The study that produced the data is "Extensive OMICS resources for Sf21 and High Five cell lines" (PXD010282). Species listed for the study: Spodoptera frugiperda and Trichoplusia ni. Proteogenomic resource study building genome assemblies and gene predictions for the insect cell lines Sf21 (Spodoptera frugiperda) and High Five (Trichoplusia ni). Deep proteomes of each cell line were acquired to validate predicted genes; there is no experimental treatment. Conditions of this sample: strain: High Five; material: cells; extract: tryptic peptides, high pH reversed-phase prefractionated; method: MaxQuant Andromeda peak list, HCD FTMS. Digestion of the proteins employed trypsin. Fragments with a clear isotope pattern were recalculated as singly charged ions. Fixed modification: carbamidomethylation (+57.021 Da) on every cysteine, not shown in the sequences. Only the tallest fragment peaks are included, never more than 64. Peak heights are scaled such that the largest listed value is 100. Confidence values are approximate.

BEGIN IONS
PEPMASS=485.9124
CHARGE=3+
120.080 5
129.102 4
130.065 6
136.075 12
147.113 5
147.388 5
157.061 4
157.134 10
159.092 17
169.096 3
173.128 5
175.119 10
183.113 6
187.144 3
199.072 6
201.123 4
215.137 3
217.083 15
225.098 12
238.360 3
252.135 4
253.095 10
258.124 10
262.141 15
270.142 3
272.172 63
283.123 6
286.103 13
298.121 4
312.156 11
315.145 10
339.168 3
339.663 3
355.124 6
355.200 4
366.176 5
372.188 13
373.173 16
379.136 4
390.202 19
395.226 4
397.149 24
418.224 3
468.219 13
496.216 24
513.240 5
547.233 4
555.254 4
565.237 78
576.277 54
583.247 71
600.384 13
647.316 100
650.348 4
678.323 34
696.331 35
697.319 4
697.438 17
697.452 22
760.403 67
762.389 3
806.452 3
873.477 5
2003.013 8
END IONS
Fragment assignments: 129.102 -> y_1-H2O; 147.113 -> y_1; 159.092 -> imm. W; 173.128 -> int(SI-CO); 183.113 -> int(SI-H2O); 201.123 -> int(SI); 225.098 -> b_2; 258.124 -> int(AW); 262.141 -> y_2; 283.123 -> b_6-H2O^2; 315.145 -> int(WQ); 339.663 -> b_7-H2O^2; 372.188 -> y_3-H2O; 373.173 -> y_3-NH3; 379.136 -> b_4-H2O; 390.202 -> y_3; 397.149 -> b_4; 468.219 -> a_5; 496.216 -> b_5; 555.254 -> a_6; 565.237 -> b_6-H2O; 576.277 -> y_4; 583.247 -> b_6; 647.316 -> y_5; 678.323 -> b_7-H2O; 696.331 -> b_7; 760.403 -> y_6; 873.477 -> y_7
Peptide: HSGDVSILAWQDK (99%)
Intensity explained: 69% | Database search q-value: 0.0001 | Source protein: PiggyBac transposable element-derived protein 4-like isoform X1 (LOC113494136, A0A7E5VIF9) | Species: Trichoplusia ni | Measured neutral mass: 1454.715 Da